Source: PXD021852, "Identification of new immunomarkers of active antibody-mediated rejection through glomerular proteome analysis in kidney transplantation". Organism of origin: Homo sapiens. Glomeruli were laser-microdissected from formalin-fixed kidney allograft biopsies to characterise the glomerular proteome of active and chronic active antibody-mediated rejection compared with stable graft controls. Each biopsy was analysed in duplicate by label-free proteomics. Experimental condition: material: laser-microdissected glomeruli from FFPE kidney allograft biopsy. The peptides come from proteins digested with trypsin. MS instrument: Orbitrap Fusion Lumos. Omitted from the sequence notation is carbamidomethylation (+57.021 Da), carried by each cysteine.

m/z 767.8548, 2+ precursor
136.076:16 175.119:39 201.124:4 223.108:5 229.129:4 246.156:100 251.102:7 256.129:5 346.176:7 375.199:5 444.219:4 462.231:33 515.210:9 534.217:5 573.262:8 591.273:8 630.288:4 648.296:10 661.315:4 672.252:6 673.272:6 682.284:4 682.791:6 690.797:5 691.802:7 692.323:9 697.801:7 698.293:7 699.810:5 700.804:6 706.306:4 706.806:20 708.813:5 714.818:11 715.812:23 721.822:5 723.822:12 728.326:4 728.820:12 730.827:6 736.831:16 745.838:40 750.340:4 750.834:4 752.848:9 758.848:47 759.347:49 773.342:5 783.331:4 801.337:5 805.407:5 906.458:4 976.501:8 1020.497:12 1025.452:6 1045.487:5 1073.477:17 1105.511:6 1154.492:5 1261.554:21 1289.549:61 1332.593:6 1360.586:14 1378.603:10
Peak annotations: 175.12 -> y1 +R, 246.16 -> y2 +A, 375.20 -> y3 +E, 462.23 -> y4 +S, 591.27 -> y5 +E, 692.32 -> y6 +T, 805.41 -> y7 +L, 906.46 -> y8 +T, 1020.50 -> y9 +N, 251.10 -> b2 +YS, 515.21 -> b4 +LE(+21.98), 1073.48 -> b9, 1289.55 -> b11 +SE, 1360.59 -> b12 +A, 229.13 -> y2-NH3, 444.22 -> y4-H2O, 573.26 -> y5-H2O, 1154.49 -> y10-NH3, 346.18 -> b3-H2O, 223.11 -> a2, 1045.49 -> a9, 1261.55 -> a11, 1332.59 -> a12, 758.85 -> p-H2O++, 759.35 -> p-NH3++, 201.12 -> SL internal, 136.08 -> imm Y
Suggested sequence: YSLENTLTESEAR and a sodium ion in place of a proton (+21.982 Da), position not fixed by the fragments
P(correct): 90%
Other possibilities: none
Source protein: Keratin, type I cuticular Ha3-II (KRT33B, Q14525)
Taxon: Homo sapiens
Observed mass: 1533.695 Da